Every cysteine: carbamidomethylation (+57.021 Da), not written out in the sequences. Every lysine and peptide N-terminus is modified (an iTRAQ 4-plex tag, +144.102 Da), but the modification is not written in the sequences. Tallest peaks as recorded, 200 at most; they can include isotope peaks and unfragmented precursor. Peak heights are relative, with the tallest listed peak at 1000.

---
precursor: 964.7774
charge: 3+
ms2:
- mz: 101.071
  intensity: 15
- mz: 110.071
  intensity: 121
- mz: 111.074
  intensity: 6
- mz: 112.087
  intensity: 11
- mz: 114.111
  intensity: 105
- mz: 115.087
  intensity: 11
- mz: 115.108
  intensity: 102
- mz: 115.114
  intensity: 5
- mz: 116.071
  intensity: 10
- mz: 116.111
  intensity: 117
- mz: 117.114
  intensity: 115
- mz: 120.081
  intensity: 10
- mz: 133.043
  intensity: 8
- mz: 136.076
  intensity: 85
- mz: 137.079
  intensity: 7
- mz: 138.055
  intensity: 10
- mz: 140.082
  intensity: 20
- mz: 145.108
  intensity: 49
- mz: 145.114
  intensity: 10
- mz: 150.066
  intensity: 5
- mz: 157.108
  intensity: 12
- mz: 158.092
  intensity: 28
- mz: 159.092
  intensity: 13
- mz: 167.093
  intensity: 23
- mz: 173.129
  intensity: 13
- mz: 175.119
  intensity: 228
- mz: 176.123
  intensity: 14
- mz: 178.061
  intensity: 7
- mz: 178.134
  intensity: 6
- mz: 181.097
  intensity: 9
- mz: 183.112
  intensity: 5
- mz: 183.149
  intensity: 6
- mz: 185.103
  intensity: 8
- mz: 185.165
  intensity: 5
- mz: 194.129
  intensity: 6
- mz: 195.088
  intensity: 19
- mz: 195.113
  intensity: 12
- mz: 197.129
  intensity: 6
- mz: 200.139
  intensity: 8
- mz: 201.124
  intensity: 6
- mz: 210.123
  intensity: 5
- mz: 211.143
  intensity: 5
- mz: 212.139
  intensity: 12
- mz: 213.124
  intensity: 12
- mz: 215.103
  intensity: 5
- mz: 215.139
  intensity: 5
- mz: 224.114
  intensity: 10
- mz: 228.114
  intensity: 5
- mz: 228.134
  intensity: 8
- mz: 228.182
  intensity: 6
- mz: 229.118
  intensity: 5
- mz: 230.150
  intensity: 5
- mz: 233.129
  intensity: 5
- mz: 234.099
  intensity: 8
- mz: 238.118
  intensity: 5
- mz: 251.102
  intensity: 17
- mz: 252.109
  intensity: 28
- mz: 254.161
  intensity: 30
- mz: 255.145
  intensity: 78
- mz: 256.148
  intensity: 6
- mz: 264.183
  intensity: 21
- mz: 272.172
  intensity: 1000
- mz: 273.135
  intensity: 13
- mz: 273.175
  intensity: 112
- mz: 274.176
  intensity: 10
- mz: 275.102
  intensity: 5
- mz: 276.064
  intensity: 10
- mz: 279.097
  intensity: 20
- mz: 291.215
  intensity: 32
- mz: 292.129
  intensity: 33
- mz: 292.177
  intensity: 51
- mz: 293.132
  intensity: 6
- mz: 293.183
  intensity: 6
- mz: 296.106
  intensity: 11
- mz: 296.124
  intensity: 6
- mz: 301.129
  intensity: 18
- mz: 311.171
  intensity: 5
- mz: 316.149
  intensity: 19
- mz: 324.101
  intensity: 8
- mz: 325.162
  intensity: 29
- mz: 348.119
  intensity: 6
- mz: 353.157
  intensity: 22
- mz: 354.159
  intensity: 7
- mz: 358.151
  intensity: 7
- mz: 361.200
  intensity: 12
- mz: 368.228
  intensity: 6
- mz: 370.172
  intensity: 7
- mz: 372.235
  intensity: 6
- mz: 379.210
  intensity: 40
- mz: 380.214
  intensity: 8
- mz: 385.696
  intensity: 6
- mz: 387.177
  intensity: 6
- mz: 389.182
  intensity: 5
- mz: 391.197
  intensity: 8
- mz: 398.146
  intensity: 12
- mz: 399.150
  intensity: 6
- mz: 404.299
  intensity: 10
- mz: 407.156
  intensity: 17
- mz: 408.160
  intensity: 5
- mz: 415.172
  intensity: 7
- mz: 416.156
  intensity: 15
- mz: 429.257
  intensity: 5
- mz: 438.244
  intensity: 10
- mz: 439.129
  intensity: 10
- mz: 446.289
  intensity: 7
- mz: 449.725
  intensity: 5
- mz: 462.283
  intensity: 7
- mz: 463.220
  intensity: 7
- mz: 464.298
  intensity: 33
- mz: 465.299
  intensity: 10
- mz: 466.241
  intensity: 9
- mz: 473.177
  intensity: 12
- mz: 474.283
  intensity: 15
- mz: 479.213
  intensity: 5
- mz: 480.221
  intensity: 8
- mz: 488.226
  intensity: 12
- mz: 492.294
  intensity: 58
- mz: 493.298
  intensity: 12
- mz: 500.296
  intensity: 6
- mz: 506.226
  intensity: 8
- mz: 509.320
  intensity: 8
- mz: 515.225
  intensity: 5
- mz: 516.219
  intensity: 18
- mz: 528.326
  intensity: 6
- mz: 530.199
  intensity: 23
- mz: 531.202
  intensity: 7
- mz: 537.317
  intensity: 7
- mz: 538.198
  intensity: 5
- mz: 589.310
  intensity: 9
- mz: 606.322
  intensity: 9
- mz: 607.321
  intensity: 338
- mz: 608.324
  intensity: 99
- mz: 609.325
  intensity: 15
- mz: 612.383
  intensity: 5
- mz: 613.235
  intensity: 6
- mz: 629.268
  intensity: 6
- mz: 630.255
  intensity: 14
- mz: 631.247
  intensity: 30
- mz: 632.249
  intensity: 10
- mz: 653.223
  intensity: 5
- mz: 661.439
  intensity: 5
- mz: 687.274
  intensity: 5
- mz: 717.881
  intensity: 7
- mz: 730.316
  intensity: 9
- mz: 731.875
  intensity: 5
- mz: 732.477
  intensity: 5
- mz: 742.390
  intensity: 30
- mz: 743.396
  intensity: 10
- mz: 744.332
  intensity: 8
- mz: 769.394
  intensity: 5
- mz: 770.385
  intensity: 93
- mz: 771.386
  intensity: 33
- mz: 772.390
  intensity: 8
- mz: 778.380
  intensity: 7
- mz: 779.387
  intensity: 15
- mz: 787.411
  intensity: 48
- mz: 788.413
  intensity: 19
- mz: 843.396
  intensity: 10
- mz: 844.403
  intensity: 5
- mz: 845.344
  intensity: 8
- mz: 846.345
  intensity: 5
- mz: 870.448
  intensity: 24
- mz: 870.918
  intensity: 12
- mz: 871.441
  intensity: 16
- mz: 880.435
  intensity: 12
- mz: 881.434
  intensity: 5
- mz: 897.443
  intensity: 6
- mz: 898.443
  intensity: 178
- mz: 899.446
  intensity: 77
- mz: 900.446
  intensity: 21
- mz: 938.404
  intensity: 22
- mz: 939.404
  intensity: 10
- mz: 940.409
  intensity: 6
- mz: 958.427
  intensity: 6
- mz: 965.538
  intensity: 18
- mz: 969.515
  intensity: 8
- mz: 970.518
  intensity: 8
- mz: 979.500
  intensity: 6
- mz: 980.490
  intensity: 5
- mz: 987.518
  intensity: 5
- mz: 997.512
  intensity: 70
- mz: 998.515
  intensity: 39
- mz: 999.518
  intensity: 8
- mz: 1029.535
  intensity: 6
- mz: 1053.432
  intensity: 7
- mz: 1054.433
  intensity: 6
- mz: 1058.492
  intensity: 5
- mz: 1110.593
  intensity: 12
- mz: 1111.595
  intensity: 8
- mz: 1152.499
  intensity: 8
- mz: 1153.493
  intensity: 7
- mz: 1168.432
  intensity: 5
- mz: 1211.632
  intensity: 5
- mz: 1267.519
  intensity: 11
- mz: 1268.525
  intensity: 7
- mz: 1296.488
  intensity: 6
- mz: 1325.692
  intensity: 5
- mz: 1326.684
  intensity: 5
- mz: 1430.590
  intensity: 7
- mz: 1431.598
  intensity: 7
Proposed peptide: FSLDYQVITGGHYDVDCYVEDPR (high)
Chemical formula: C126[13C]3H186N31[15N]O42S | Explained intensity: 84% | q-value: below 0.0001 | Species: Mus musculus | Order not fixed by the main ion series: T9-G11, Y18-D21
Ion assignments: Imm-Q at 101.071; Imm-H at 110.071; Imm-H isotope at 111.074; Imm-R-NH3 at 112.087; tag reporter at 114.111; tag reporter at 115.108; tag reporter at 115.114; tag reporter at 116.111; tag reporter at 117.114; Imm-F at 120.081; Imm-C(cam) at 133.043; Imm-Y at 136.076; Imm-Y isotope at 137.079; cleaved tag at 145.108; y(1)-H2O at 157.108; y(1)-NH3 at 158.092; internal-GH-CO at 167.093; internal-SL-CO at 173.129; y(1) at 175.119; y(1) isotope at 176.123; internal-SL-H2O at 183.112; internal-GH at 195.088; internal-IT-H2O at 197.129; internal-QV-CO at 200.139; internal-SL at 201.124; internal-DV at 215.103; internal-IT at 215.139; internal-QV at 228.134; internal-LD at 229.118; internal-DY-CO at 251.102; internal-GGH at 252.109; y(2)-H2O at 254.161; y(2)-NH3 at 255.145; y(2)-NH3 isotope at 256.148; a(1) at 264.183; y(2) at 272.172; internal-HY-CO at 273.135; y(2) isotope at 273.175; y(2) 2nd isotope at 274.176; internal-DC at 276.064; internal-DY at 279.097; internal-YQ at 292.129; b(1) at 292.177; internal-YQ isotope at 293.132; b(1) isotope at 293.183; internal-CY-CO at 296.106; internal-HY at 301.129; internal-SLD at 316.149; internal-CY at 324.101; internal-TGGH at 353.157; internal-TGGH isotope at 354.159; internal-GHY at 358.151; b(2)-H2O at 361.200; y(3)-NH3 at 370.172; b(2) at 379.210; b(2) isotope at 380.214; internal-YQV at 391.197; internal-DYQ at 407.156; internal-DYQ isotope at 408.160; internal-GGHY at 415.172; internal-HYD at 416.156; internal-DCY at 439.129; a(3) at 464.298; a(3) isotope at 465.299; internal-GHYD at 473.177; b(3)-H2O at 474.283; internal-SLDY at 479.213; b(3) at 492.294; b(3) isotope at 493.298; internal-DYQV at 506.226; internal-HYDV at 515.225; internal-VDCY at 538.198; b(4)-H2O at 589.310; b(4) at 607.321; b(4) isotope at 608.324; b(4) 2nd isotope at 609.325; b(12) 2+ at 731.875; a(5) at 742.390; a(5) isotope at 743.396; b(5) at 770.385; b(5) isotope at 771.386; b(5) 2nd isotope at 772.390; y(6) at 778.380; a(6) at 870.448; b(14) 2+ at 870.918; b(6)-H2O at 880.435; b(6)-H2O isotope at 881.434; b(6) at 898.443; b(6) isotope at 899.446; b(6) 2nd isotope at 900.446; y(7) at 938.404; y(7) isotope at 939.404; y(7) 2nd isotope at 940.409; a(7) at 969.515; a(7) isotope at 970.518; b(7)-H2O at 979.500; b(7)-NH3 at 980.490; b(7) at 997.512; b(7) isotope at 998.515; b(7) 2nd isotope at 999.518; y(8) at 1053.432; y(8) isotope at 1054.433; b(8) at 1110.593; b(8) isotope at 1111.595; y(9) at 1152.499; y(9) isotope at 1153.493; y(10) at 1267.519; y(10) isotope at 1268.525; b(11) at 1325.692; b(11) isotope at 1326.684; y(11) at 1430.590; y(11) isotope at 1431.598

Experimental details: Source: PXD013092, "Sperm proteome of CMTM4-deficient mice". Organism: Mus musculus. Sample conditions: material: sperm; itraq mix: Cmtm4 knockout and wild type. The peptides result from digestion with trypsin. The instrument was Q Exactive.